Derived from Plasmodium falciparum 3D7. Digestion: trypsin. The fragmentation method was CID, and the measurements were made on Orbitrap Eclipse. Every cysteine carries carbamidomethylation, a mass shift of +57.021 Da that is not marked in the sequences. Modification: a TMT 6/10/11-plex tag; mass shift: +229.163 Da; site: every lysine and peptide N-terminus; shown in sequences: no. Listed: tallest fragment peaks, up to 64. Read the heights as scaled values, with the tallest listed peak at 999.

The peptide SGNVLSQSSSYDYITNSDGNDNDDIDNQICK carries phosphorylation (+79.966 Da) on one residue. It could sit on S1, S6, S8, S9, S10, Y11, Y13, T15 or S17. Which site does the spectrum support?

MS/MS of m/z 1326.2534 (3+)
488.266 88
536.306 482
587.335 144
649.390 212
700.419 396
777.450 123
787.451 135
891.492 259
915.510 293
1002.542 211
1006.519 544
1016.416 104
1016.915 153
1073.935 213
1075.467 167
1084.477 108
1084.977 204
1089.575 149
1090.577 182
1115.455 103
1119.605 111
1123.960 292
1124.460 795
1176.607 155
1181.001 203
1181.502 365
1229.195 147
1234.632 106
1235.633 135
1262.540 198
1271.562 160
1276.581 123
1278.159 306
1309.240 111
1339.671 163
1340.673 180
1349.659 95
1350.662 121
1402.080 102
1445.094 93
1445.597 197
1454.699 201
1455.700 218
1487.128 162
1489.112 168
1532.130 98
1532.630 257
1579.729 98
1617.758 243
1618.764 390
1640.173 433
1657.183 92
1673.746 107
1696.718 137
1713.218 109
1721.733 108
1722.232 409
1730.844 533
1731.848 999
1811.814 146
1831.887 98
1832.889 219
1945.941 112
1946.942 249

The modification is located at S17, i.e. SGNVLSQSSSYDYITNS[Phospho]DGNDNDDIDNQICK. S17 accounts for y(15)++ at 1016.416, b(15) at 1831.887 and b(16) at 1945.941, which T15 cannot do. Ion(s) y(17)++ at 1123.960, b(13) at 1617.758 and b(14) at 1730.844: match for S17, no match for Y13. Checked against y(17)++ at 1123.960, b(13) at 1617.758 and b(14) at 1730.844: S17 fits, no fit for Y11.

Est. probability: 0.98
Labelled peaks:
488.266	b(3)
536.306	y(2)
587.335	b(4)
649.390	y(3)
700.419	b(5)
777.450	y(4)
787.451	b(6)
891.492	y(5)
915.510	b(7)
1002.542	b(8)
1006.519	y(6)
1016.416	y(15)++
1016.915	y(15)++ M+1
1089.575	b(9)
1090.577	b(9) M+1
1119.605	y(7)
1123.960	y(17)++
1176.607	b(10)
1234.632	y(8)
1235.633	y(8) M+1
1339.671	b(11)
1340.673	b(11) M+1
1349.659	y(9)
1350.662	y(9) M+1
1454.699	b(12)
1455.700	b(12) M+1
1617.758	b(13)
1618.764	b(13) M+1
1730.844	b(14)
1731.848	b(14) M+1
1831.887	b(15)
1945.941	b(16)
1946.942	b(16) M+1